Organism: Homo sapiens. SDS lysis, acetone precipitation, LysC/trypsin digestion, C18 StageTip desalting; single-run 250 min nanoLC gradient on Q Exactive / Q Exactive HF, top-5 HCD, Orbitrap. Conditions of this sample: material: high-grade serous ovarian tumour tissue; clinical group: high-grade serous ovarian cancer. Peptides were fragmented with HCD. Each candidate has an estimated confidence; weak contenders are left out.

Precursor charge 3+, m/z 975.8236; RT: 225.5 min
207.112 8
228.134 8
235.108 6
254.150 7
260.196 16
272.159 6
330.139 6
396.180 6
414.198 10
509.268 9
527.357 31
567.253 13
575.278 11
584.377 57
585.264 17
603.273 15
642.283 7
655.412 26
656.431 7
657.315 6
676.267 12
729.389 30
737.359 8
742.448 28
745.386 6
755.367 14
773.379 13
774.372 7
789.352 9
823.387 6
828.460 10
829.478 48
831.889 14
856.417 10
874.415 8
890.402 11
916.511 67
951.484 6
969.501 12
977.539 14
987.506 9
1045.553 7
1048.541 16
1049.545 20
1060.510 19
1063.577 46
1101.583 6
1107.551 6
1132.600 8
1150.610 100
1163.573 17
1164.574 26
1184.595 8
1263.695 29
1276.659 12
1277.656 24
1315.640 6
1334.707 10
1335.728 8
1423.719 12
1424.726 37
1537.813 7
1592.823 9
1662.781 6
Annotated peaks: 207.112 (int(SF-CO)) | 228.134 (int(GGI)) | 235.108 (int(SF)) | 254.150 (int(GLT-H2O)) | 260.196 (y(2)) | 272.159 (int(GLT)) | 330.139 (int(GSNA)) | 527.357 (y(5)) | 575.278 (a(8)) | 584.377 (y(6)) | 585.264 (b(8)-H2O) | 603.273 (b(8)) | 642.283 (b(9)-H2O) | 655.412 (y(7)) | 742.448 (y(8)) | 745.386 (a(10)) | 755.367 (b(10)-H2O) | 773.379 (b(10)) | 829.478 (y(9)) | 856.417 (b(11)-H2O) | 916.511 (y(10)) | 969.501 (b(12)-H2O) | 987.506 (b(12)) | 1063.577 (y(11)) | 1132.600 (y(12)-H2O) | 1150.610 (y(12)) | 1184.595 (b(15)-H2O) | 1263.695 (y(13)) | 1315.640 (b(16)-H2O) | 1592.823 (y(17)) | 1662.781 (b(20))
Interpretation: GSSSGGGIGLTLGGTMGSNALSFSSSAGPGLLK (prob. 0.99)
Modified residues: none; Calculated mass: 2924.4550 Da; Precursor mass error: -2.0 ppm; Share of listed intensity explained: 61%; Order taken from the database: G1-I8, G9-L10, T11-L12, G13-M16, G17-A20, P29-L31, L32-K33